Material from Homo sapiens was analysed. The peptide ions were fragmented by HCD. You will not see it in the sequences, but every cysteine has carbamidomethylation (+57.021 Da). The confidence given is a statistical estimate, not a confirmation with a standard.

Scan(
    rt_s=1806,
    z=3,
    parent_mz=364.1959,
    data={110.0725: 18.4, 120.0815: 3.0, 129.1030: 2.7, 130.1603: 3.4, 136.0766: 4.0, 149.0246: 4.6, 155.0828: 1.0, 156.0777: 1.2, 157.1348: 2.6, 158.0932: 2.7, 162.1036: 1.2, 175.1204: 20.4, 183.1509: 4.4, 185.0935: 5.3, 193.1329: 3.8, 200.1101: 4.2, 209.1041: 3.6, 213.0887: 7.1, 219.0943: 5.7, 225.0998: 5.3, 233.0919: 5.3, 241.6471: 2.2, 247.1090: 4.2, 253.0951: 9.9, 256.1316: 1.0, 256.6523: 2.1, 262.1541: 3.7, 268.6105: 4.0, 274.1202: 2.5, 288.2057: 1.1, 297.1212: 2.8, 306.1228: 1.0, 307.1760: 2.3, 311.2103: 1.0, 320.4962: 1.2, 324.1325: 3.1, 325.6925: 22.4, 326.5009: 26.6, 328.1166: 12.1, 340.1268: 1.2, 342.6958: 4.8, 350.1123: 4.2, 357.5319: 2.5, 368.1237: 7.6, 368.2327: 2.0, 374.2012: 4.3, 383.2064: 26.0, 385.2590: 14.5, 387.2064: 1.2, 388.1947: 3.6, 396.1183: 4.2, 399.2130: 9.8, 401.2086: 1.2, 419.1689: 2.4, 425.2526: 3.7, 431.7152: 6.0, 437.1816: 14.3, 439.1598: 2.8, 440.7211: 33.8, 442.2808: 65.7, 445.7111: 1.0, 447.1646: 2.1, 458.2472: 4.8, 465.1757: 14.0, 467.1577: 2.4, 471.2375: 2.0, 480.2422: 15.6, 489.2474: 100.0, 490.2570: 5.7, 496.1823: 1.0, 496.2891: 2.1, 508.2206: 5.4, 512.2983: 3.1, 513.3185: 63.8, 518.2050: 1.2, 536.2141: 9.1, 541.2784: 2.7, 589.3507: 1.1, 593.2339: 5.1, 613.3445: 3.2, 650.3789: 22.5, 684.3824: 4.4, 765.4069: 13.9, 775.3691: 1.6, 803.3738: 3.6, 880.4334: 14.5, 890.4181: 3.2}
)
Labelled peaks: [(175.1204, "y1"), (288.2057, "y2"), (385.2590, "y3"), (193.1329, "y3(2+)"), (442.2808, "y4"), (513.3185, "y5"), (650.3789, "y6"), (325.6925, "y6(2+)"), (765.4069, "y7"), (383.2064, "y7(2+)"), (880.4334, "y8"), (440.7211, "y8(2+)"), (489.2474, "y9(2+)"), (326.5009, "y9(3+)"), (803.3738, "b8"), (158.0932, "y1-17"), (368.2327, "y3-17"), (425.2526, "y4-17"), (496.2891, "y5-17"), (374.2012, "y7-18(2+)"), (431.7152, "y8-18(2+)"), (480.2422, "y9-18(2+)"), (183.1509, "a2"), (155.0828, "int. GP"), (185.0935, "int. PD-28"), (209.1041, "int. HA"), (213.0887, "int. PD"), (225.0998, "int. DH-28"), (253.0951, "int. DH"), (324.1325, "int. DHA"), (328.1166, "int. PDD"), (368.1237, "int. DDH"), (439.1598, "int. DDHA"), (465.1757, "int. PDDH"), (536.2141, "int. PDDHA"), (593.2339, "int. PDDHAG"), (110.0725, "imm H")]
Peptide matches:
* LPDDHAGPIR 0.99
Precursor mass error: +8.4 ppm | Bonds covered: 9 of 9 | From protein: Alanyl-tRNA editing protein Aarsd1 (AARSD1, Q9BTE6) | Protein positions: 188-197 | Neutral mass: 1089.566 Da | Order not fixed by the main ion series: none